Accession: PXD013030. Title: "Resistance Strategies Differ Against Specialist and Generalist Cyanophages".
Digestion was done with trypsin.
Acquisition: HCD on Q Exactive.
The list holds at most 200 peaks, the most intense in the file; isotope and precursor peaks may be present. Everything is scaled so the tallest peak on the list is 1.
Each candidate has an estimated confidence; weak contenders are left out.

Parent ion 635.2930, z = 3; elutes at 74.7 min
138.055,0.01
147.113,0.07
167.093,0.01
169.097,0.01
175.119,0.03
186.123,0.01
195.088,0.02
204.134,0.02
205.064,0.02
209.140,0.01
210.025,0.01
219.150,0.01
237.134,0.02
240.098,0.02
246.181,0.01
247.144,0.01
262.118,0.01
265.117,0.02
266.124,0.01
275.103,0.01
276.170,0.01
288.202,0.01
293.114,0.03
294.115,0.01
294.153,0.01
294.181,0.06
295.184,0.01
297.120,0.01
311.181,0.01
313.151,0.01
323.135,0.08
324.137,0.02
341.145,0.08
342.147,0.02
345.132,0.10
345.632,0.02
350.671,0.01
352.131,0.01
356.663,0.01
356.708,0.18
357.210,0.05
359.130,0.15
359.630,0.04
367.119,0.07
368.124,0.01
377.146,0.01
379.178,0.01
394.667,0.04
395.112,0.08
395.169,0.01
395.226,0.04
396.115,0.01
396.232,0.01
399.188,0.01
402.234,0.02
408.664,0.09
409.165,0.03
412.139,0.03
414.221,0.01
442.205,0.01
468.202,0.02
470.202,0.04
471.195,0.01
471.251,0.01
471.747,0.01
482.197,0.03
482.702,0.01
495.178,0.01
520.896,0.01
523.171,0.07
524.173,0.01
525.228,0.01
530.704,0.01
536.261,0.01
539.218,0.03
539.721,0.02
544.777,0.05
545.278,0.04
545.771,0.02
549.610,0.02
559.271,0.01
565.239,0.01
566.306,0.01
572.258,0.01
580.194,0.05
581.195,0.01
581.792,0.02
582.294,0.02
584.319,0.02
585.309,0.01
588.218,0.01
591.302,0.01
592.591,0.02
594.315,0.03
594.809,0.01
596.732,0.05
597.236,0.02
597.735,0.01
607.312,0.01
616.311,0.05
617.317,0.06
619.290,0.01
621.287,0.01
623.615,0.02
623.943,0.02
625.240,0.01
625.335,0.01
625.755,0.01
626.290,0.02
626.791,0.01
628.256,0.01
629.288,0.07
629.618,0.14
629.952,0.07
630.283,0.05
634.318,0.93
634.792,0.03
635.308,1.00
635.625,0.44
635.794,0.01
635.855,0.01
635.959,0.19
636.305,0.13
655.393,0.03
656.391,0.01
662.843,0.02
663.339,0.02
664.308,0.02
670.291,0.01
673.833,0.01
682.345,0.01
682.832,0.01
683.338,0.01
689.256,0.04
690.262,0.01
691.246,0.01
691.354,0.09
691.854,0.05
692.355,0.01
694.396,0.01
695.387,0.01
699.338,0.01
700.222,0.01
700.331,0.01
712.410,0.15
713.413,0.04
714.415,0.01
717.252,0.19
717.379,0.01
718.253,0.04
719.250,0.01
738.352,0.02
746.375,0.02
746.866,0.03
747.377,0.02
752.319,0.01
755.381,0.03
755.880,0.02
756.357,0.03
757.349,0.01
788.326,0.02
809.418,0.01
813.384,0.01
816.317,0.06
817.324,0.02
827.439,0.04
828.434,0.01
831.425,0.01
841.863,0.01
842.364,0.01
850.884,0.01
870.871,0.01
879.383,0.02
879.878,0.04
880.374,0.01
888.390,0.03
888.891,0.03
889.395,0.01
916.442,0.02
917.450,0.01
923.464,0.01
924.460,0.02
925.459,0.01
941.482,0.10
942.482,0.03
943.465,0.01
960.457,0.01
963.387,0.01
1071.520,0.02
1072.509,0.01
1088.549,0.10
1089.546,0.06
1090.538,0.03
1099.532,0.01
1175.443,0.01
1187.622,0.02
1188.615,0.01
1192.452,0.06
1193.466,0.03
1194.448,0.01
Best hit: C(+39.99)GGHQGHVFNDGPRPTGK
Est. probability: 70%
Runners-up: none found
Precursor neutral mass: 1902.857 Da
Peak labels:
147.11,y1
167.09,internal GH-CO
186.12,y2-H2O
195.09,internal GH
204.13,y2
209.14,internal HV-CO
219.15,internal VF-CO
237.13,internal HV
247.14,internal VF
262.12,internal FN
266.12,internal HQ
311.18,internal GPR
356.71,y7(2+)
357.21,y7(2+)+i
359.13,b7(2+)
359.63,b7(2+)+i
367.12,a4
368.12,a4+i
377.15,internal FND
395.11,b4
396.12,b4+i
402.23,y4
408.66,b8(2+)
409.17,b8(2+)+i
414.22,y8(2+)
482.20,b9(2+)
482.70,b9(2+)+i
495.18,a5
523.17,b5
524.17,b5+i
530.70,b10-NH3(2+)
536.26,y10-NH3(2+)
539.22,b10(2+)
539.72,b10(2+)+i
544.78,y10(2+)
545.28,y10(2+)+i
549.61,y15(3+)
580.19,b6
581.20,b6+i
585.31,y11-H2O(2+)
588.22,b11-NH3(2+)
594.32,y11(2+)
596.73,b11(2+)
597.24,b11(2+)+i
597.74,b11(2+)+2i
625.24,b12(2+)
629.29,prec-H2O(3+)
629.62,prec-NH3(3+)
629.95,prec-NH3(3+)+i
630.28,prec-NH3(3+)+2i
655.39,y6
656.39,y6+i
662.84,y12(2+)
663.34,y12(2+)+i
682.35,y13-H2O(2+)
682.83,y13-NH3(2+)
683.34,y13-NH3(2+)+i
689.26,a7
690.26,a7+i
691.35,y13(2+)
691.85,y13(2+)+i
692.36,y13(2+)+2i
694.40,y7-H2O
695.39,y7-NH3
700.22,b7-NH3
712.41,y7
713.41,y7+i
714.42,y7+2i
717.25,b7
718.25,b7+i
719.25,b7+2i
746.38,y14-H2O(2+)
746.87,y14-NH3(2+)
755.38,y14(2+)
755.88,y14(2+)+i
788.33,a8
809.42,y8-H2O
816.32,b8
817.32,b8+i
827.44,y8
841.86,b16-H2O(2+)
842.36,b16-NH3(2+)
870.87,b17-NH3(2+)
879.38,b17(2+)
879.88,b17(2+)+i
880.37,b17(2+)+2i
923.46,y9-H2O
924.46,y9-NH3
925.46,y9-NH3+i
941.48,y9
942.48,y9+i
963.39,b9
1071.52,y10-NH3
1088.55,y10
1089.55,y10+i
1175.44,b11-NH3
1187.62,y11
1188.62,y11+i
1192.45,b11
1193.47,b11+i